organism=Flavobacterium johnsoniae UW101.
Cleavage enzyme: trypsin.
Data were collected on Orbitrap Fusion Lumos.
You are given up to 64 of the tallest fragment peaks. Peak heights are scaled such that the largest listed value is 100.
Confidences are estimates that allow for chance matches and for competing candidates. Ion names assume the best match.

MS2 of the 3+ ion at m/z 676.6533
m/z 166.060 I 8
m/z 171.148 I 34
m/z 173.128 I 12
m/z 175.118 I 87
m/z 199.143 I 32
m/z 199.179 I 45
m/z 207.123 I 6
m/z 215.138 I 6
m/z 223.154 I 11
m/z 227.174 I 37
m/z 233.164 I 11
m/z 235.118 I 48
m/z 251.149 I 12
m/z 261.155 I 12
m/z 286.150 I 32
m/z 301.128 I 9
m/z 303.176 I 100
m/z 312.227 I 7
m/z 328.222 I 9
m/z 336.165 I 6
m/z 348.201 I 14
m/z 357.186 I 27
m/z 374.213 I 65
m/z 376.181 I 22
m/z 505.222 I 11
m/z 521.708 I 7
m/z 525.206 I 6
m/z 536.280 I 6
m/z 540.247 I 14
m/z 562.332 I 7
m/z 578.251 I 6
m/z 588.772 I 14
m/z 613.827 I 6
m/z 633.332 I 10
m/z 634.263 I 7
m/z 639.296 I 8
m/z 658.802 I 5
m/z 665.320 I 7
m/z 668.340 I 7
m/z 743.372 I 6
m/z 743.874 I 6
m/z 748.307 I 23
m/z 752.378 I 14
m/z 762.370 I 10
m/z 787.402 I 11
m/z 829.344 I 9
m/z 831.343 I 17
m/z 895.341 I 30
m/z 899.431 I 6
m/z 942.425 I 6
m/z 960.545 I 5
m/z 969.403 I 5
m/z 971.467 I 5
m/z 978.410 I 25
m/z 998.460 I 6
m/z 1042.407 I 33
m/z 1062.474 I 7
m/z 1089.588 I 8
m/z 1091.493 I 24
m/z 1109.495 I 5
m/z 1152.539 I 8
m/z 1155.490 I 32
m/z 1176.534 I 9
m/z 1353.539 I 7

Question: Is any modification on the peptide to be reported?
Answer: Affirmative: trioxidation on C14.

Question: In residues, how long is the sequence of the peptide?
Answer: The peptide has 17 residues.

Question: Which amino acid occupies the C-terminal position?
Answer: Arginine [R].

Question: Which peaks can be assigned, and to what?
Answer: y1 +R 175.118 | y2 +Q 303.176 | y3 +A 374.213 | y4 +C[Trioxidation] 525.206 | y11 1353.539 | b2 +IL 227.174 | b3 +T 328.222 | b5 +PH 562.332 | b9 960.545 | b10 +E 1089.588 | b11^2 +H 613.827 | b13^2 +YN 752.378 | y2-17 286.150 | y3-17 357.186 | b13-18^2 743.372 | a2 199.179 | int(PH-28) 207.123 | int(LT) 215.138 | int(HI-28) 223.154 | int(PH) 235.118 | int(HI) 251.149 | int(HY) 301.128 | int(TPH) 336.165 | int(PHI) 348.201 | int(PHILGD) 633.332 | b13-18^2+i 743.874

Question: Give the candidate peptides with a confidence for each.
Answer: ILTPHILGDEHYNC[Trioxidation]AQR
Assignment confidence: good

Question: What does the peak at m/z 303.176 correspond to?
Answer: m/z 303.176 is assigned as y2, that is, the last 2 residues (QR), charge 1+.

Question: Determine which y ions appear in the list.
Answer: y1, y2, y3, y4 and y11.

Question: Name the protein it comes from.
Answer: ATP synthase subunit beta (atpD, A5FLS1), residues 383 to 399.

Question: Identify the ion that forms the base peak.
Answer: The peak at m/z 303.176 is assigned to y2, which represents the last 2 residues (QR), charge 1+.